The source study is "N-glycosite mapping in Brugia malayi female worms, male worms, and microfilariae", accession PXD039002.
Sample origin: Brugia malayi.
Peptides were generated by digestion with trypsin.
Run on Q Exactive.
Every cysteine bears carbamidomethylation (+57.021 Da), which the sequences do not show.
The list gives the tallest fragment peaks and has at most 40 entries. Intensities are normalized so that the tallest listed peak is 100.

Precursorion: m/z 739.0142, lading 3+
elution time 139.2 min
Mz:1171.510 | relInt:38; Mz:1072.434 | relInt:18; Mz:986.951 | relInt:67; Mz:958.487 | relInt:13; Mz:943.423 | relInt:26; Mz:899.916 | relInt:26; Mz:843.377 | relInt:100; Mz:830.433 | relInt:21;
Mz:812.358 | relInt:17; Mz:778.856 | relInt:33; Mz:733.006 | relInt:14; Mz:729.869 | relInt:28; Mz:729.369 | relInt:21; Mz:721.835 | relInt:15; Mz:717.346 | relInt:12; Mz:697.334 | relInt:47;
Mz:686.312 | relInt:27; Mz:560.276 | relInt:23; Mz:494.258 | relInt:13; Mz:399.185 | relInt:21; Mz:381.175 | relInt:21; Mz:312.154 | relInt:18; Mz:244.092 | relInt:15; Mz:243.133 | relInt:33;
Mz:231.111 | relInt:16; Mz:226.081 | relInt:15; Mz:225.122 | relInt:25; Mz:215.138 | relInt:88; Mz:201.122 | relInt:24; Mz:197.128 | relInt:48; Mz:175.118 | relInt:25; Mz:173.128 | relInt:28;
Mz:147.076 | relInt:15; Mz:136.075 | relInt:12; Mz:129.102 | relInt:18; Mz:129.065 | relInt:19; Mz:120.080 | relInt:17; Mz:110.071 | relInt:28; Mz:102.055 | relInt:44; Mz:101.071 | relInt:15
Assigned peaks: 175.118 y1 +R | 560.276 y5 | 697.334 y6 +H | 812.358 y7 +D | 1072.434 y9 +EM | 1171.510 y10 +V | 686.312 y12^2+ +TV | 721.835 y13^2+ +A | 778.856 y14^2+ +N | 843.377 y15^2+ +E | 899.916 y16^2+ +I | 986.951 y18^2+ +SS | 243.133 b2 +EL | 225.122 b2-H2O | 312.154 b3-H2O | 399.185 b4-H2O | 102.055 a1 | 215.138 a2 | 733.006 prec-H2O^3+ | 173.128 internal-LS-CO | 201.122 internal-LS | 226.081 internal-EN-H2O | 244.092 internal-EN | 101.071 Q immonium | 110.071 H immonium
Hits:
1) ELSSIENATVVEMDHGEQAR [99%]
Modifications: none; Chemical formula: C90H147N27O36S; Calculated monoisotopic mass: 2214.0223 Da; Share of listed intensity explained: 73%; Cleavages seen: 12 of 19; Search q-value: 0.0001; Protein's organism: Brugia malayi; Measured neutral mass: 2214.021 Da